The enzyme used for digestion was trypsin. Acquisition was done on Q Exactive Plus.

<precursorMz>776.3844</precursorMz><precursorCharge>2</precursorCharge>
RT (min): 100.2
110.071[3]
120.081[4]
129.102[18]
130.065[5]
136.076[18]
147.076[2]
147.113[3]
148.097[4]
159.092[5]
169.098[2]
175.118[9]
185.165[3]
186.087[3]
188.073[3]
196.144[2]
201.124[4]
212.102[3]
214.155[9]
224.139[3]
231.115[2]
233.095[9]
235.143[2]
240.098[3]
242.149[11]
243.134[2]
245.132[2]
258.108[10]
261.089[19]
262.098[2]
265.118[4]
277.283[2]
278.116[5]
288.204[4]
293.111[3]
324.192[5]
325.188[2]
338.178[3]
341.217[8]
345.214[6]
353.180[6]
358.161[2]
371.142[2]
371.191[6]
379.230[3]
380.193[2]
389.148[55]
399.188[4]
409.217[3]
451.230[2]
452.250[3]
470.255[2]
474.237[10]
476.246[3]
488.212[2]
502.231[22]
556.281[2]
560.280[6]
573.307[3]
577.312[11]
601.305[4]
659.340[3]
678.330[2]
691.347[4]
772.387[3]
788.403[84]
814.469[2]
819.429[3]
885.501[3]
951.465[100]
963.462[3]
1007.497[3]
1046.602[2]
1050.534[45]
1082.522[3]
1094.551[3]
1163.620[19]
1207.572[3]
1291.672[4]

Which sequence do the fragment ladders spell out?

At charge 2+, a precursor m/z of 776.3844 gives a neutral mass of 1550.754 Da.

Starting from water plus a proton (19.018), the y series reads from the C-terminus:
y1 175.118: +156.100 = R
y2 338.178: +163.060 = Y
y3 409.217: +71.039 = A
y5 577.312: +168.095 = a gap consistent with A + P
y6 691.347: +114.035 = N
y7 788.403: +97.056 = P
y8 951.465: +163.062 = Y
y9 1050.534: +99.069 = V
y10 1163.620: +113.086 = L/I
y11 1291.672: +128.052 = Q
Step from the last y ion to MH+: 260.09 = a gap consistent with E + M

b ladder, read from the N-terminal end, beginning with a proton (1.007):
b2 261.089: +260.082 = a gap consistent with E + M
b3 389.148: +128.059 = Q
b4 502.231: +113.083 = L/I
b5 601.305: +99.074 = V

Together the steps give [gap 260.082]QLVYPN[gap 168.095]AYR, with each open stretch written as its mass. Mass does not tell L from I, so L stands for either.

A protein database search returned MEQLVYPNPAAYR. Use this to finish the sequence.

ME weighs 260.083, for the gap of 260.082.
PA weighs 168.090, for the gap of 168.095.
Whole peptide: calculated 1550.755 Da, measured 1550.754.

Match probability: 99%
Peak annotations:
y8 951.465
y7 788.403
b3 389.148
y9 1050.534
b4 502.231
y10 1163.620
b2 261.089
immonium Y 136.076
internal QL 242.149
y5 577.312
a4 474.237
internal EQ 258.108
y1 175.118
internal QL-CO 214.155
a2 233.095
internal QLV 341.217
y5-NH3 560.280
internal EQL-H2O 353.180
internal EQL 371.191
y6 691.347
b5 601.305
y11 1291.672
a5 573.307
internal PN 212.102
internal EQ-H2O 240.098
y2 338.178
y3 409.217
internal PNPAA 451.230
internal PA 169.098
b3-H2O 371.142
internal PNPA 380.193